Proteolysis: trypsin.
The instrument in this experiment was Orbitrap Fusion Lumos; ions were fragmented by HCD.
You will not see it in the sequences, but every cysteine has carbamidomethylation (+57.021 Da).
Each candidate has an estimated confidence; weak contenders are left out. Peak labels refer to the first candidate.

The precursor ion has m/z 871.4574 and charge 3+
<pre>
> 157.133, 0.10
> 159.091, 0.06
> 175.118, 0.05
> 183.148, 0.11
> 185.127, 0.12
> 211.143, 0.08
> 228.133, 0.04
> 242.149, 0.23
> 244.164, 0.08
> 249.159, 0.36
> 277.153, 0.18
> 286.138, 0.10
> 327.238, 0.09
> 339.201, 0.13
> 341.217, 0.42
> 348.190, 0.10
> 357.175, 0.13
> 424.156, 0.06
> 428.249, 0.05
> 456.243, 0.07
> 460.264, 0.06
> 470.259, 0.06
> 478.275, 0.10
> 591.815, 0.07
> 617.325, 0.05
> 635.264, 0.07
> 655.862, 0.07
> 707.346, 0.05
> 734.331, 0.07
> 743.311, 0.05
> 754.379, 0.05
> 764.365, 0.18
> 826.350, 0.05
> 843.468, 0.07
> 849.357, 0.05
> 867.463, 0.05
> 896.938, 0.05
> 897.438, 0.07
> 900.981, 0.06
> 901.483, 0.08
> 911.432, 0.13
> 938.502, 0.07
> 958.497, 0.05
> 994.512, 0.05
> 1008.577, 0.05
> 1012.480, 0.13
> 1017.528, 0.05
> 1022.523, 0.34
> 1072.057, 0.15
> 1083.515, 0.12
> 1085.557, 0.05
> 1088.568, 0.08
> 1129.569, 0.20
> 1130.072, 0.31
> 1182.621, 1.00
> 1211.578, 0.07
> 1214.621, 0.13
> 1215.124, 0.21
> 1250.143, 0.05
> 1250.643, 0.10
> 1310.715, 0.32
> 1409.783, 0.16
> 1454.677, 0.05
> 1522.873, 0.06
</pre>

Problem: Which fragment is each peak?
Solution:
157.13 a2
175.12 y1
185.13 b2
228.13 VGA internal
242.15 b3
249.16 YL-CO internal
277.15 YL internal
286.14 GLD internal
357.18 AGLD internal
470.26 b5
591.82 y10^2
655.86 y11^2
754.38 y6
843.47 y14^2
867.46 y7
900.98 y15^2
901.48 y15^2 13C
938.50 y8
958.50 y16^2
994.51 b19^2
1022.52 y18^2
1072.06 y19^2
1129.57 y20^2
1130.07 y20^2 13C
1182.62 y10
1214.62 y22^2
1215.12 y22^2 13C
1250.14 y23^2
1250.64 y23^2 13C
1310.72 y11
1409.78 y12
1522.87 y13

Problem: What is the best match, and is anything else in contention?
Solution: IAGLDVGADDYLVKPFALEELHAR (prob. 99%)

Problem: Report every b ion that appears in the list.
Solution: b2, b3, b5 and b19.

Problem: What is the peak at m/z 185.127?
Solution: The identity of the m/z 185.127 peak is b2: the first 2 residues (IA), charge 1+.